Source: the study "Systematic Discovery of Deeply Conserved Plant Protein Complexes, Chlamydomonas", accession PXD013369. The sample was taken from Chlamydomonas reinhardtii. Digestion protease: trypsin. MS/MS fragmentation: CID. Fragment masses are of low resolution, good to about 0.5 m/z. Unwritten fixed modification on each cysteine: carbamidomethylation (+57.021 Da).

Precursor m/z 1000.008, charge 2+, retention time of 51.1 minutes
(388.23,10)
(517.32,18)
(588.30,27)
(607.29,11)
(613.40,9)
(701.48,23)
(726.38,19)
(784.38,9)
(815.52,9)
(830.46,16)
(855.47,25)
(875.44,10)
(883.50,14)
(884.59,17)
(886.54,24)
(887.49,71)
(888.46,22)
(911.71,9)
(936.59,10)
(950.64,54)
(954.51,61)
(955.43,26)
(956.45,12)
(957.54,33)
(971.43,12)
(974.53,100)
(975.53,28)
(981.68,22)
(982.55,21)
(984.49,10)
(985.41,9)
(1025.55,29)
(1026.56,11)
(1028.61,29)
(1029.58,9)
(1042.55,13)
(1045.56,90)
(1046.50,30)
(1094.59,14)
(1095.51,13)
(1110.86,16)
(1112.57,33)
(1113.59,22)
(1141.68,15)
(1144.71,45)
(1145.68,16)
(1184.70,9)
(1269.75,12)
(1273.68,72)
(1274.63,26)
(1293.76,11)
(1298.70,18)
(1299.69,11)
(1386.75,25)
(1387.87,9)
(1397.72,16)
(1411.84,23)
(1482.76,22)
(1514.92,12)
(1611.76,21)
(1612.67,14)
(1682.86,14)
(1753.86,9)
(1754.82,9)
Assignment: AAAAEAQLEVASGELAEAAAR (99%)
Modified residues: none
Molecular formula: C83H139N25O32
Share of listed intensity explained: 71%
Bond coverage: 14 of 20
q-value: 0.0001
Neutral mass: 1998.001 Da
Identified fragments:
| m/z | ion |
|---|---|
| 974.53 | y_10 |
| 1045.56 | y_11 |
| 1273.68 | y_13 |
| 887.49 | y_9 |
| 954.51 | b_10 |
| 1144.71 | y_12 |
| 1112.57 | b_12 |
| 1046.50 | y_11 isotope |
| 1025.55 | b_11 |
| 975.53 | y_10 isotope |
| 588.30 | y_6 |
| 955.43 | b_10 isotope |
| 1274.63 | y_13 isotope |
| 855.47 | b_9 |
| 1386.75 | y_14 |
| 701.48 | y_7 |
| 1411.84 | b_15 |
| 1113.59 | b_12 isotope |
| 1482.76 | b_16 |
| 888.46 | y_9 isotope |
| 1611.76 | b_17 |
| 726.38 | b_8 |
| 1298.70 | b_14 |
| 517.32 | y_5 |
| 1145.68 | y_12 isotope |
| 830.46 | y_8 |
| 1094.59 | b_12-H2O |
| 1682.86 | b_18 |
| 1612.67 | b_17 isotope |
| 1514.92 | y_15 |
| 1026.56 | b_11 isotope |
| 1299.69 | b_14 isotope |
| 388.23 | y_4 |
| 936.59 | b_10-H2O |
| 1387.87 | y_14 isotope |
| 1754.82 | b_19 isotope |
| 613.40 | b_7 |
| 1753.86 | b_19 |